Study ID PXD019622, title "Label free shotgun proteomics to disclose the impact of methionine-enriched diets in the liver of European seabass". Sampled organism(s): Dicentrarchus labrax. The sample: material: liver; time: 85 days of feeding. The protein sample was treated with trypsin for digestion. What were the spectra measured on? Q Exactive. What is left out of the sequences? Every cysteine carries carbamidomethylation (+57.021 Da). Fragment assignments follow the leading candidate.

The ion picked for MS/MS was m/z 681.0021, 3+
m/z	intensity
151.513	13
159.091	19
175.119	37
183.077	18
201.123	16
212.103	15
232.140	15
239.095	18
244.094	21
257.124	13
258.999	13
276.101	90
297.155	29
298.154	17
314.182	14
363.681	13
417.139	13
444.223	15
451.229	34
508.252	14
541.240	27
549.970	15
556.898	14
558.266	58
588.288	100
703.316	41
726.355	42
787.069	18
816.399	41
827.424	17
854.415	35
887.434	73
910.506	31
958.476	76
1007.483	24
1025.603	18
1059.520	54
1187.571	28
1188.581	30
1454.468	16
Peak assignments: Imm-W 159.091, y1 175.119, int. NP 212.103, int. EN 244.094, int. QQ 257.124, int. PAQ 297.155, b2-NH3 298.154, b6^2 363.681, b3 444.223, y3 451.229, b4-NH3 541.240, b4 558.266, y4 588.288, y5 703.316, b6 726.355, y6 816.399, b7 854.415, y7 887.434, y8 958.476, y9 1059.520, y10 1187.571, y10 iso1 1188.581
Peptide: KWENPAQQTAALDHFER (0.99)
PTMs: none; Formula: C90H133N27O28; Monoisotopic mass: 2039.9813 Da; Precursor error: +1.5 ppm; Intensity explained: 69%; Bond coverage: 12 of 16; Source protein: cAMP-dependent protein kinase catalytic subunit alpha (prkacaa, A0A8C4DW79); Residues: 56-72; Species: Dicentrarchus labrax; Measured neutral mass: 2039.984 Da; Residues the ladder does not order: K1-E3, P5-A6, F15-E16